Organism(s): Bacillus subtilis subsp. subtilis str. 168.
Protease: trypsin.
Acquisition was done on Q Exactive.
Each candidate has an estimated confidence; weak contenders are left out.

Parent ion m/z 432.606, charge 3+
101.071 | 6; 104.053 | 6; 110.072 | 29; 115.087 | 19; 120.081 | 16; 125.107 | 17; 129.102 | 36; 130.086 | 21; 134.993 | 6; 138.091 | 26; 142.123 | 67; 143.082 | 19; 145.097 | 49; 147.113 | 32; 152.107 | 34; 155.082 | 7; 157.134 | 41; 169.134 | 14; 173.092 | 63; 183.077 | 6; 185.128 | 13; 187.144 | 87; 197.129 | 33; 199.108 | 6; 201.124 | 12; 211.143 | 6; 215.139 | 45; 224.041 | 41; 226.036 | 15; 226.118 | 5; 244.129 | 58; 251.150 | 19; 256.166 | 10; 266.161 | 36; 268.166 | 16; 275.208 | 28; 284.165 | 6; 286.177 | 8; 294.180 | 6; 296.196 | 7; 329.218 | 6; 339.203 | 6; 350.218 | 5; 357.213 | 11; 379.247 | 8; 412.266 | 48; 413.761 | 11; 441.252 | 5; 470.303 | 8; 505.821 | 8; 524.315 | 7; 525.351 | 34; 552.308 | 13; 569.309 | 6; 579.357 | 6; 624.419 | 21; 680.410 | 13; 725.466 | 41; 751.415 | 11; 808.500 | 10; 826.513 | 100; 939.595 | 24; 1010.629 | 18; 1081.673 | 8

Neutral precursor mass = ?
1294.796 Da, found by subtracting 1.00728 from the m/z and multiplying the difference by 3.

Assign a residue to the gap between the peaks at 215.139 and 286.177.
Gap 71.038: alanine (A), residue mass 71.037.

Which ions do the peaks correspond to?
826.51 = y7; 187.14 = a2; 173.09 = int TA; 244.13 = int TAA; 145.10 = int TA-CO; 412.27 = y3; 215.14 = b2; 157.13 = int AI-CO; 725.47 = y6; 129.10 = y1-H2O; 266.16 = int HK; 525.35 = y4; 197.13 = b2-H2O; 147.11 = y1; 110.07 = imm H; 275.21 = y2; 939.60 = y8; 624.42 = y5; 130.09 = y1-NH3; 115.09 = int AA-CO; 251.15 = int LH; 143.08 = int AA; 1010.63 = y9; 268.17 = b3-H2O; 185.13 = int AI; 201.12 = int TV; 413.76 = y7^2; 357.21 = b4; 808.50 = y7-H2O; 256.17 = int AAI; 379.25 = int LHK; 286.18 = b3; 1081.67 = y10; 505.82 = y9^2; 155.08 = int TA-H2O; 329.22 = a4; 339.20 = b4-H2O; 226.12 = int TAA-H2O; 350.22 = int VLH

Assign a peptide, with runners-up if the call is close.
1) LTAAITTVLHKK | secure